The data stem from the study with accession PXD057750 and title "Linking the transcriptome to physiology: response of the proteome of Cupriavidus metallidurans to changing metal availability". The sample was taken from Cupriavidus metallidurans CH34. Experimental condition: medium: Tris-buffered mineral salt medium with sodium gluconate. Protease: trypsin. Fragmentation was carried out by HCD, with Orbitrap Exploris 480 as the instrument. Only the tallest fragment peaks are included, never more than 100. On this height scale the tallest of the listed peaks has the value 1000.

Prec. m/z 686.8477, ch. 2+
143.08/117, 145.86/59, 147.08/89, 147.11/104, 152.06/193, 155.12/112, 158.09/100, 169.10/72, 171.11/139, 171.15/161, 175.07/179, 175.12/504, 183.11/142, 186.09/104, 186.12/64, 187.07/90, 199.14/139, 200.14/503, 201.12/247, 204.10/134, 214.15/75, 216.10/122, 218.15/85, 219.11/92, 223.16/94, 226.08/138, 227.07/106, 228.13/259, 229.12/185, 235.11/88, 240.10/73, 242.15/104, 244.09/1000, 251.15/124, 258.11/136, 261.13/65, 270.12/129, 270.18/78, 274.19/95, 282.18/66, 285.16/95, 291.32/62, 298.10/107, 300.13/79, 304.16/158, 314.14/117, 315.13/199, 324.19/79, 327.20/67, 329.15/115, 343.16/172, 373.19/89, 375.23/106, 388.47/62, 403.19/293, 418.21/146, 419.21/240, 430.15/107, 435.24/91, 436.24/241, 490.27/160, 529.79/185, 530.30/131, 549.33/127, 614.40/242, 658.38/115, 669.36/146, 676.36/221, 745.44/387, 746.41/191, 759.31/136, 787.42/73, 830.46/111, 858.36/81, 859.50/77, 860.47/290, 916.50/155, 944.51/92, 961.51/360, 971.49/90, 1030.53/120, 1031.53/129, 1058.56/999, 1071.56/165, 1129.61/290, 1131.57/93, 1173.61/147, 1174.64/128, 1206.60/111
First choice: DQAPTDMGALVVR (prob. 99%)
Formula: C57H97N17O20S | Precursor error: -0.6 ppm | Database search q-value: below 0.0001 | Protein: Acetyl-CoA acetyltransferase (bktB, Q1LNN1) | Residues: 24-36
Annotated peaks:
158.09,y1-NH3
175.12,y1
216.10,a2
226.08,b2-H2O
227.07,b2-NH3
242.15,int GAL
244.09,b2
274.19,y2
298.10,b3-NH3
314.14,int PTD
315.13,b3
373.19,int MGAL
529.79,y10^2
614.40,y6
745.44,y7
759.31,b7
860.47,y8
961.51,y9
1058.56,y10
1129.61,y11